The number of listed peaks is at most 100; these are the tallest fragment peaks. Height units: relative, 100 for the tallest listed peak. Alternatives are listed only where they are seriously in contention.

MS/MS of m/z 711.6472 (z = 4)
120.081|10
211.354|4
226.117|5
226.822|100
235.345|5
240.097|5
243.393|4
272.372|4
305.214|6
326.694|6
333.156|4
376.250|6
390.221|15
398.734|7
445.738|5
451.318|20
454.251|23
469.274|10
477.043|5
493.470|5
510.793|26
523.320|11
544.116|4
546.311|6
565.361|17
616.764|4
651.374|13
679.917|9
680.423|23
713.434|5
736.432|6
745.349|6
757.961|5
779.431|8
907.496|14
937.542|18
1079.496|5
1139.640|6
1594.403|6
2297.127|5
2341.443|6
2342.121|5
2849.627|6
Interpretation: [+304.2071]-AFQQQLAEVAIAGFQPQFNK[+304.2071]
Match probability: 0.90
Lower-ranked matches: nothing close
Modifications: a TMTpro tag on the N-terminus and a TMTpro tag on K20
Calculated monoisotopic mass: 2842.5627 Da
Matched intensity: 30%
Bonds covered: 8 of 19
Measured neutral mass: 2842.560 Da
Matched peaks: y1 451.318; y5 937.542; y2 565.361; b5 907.496; b3 651.374; b2 523.320; imm. F 120.081; y5^2 469.274; b4 779.431; cleaved tag 305.214; b1 376.250; internal-GFQ 333.156

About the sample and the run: Digestion enzyme: trypsin. The measurements were made on Orbitrap Fusion Lumos.